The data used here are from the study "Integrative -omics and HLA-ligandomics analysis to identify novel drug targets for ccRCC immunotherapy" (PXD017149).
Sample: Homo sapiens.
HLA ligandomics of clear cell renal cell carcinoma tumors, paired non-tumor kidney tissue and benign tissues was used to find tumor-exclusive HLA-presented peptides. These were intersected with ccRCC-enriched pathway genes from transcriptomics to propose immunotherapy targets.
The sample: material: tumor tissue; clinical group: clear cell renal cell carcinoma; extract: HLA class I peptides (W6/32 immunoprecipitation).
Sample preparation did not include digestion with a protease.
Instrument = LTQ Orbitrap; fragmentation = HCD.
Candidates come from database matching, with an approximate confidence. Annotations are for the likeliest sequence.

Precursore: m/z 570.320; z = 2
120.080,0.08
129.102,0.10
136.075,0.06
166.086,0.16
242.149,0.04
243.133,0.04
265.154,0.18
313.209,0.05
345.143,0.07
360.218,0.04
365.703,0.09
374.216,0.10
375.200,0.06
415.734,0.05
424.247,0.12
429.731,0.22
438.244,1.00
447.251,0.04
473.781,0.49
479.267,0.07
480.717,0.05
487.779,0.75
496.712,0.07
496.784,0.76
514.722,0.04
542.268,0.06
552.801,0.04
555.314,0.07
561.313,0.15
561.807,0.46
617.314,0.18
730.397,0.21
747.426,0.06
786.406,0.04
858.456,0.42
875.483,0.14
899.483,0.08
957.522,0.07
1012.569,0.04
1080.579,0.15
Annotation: 166.086 is y1+ | 265.154 is y2+ | 313.209 is b2+ | 747.426 is b6+ | 374.216 is b6++ | 875.483 is b7+ | 438.244 is b7++ | 487.779 is b8++ | 375.200 is y3-H2O+ | 617.314 is b5-NH3+ | 730.397 is b6-NH3+ | 365.703 is b6-NH3++ | 858.456 is b7-NH3+ | 429.731 is b7-NH3++ | 957.522 is b8-NH3+ | 479.267 is b8-NH3++ | 561.313 is precursor-H2O++ | 561.807 is precursor-NH3++ | 242.149 is int(LQ) | 120.080 is imm(F)
Interpretation: RRSSFLQVF (99%)
Mods: none
Elemental formula: C52H82N16O13
Theoretical neutral mass: 1138.6247 Da
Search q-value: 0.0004
Taxon: Homo sapiens
Stretches of unproven order: S3-L6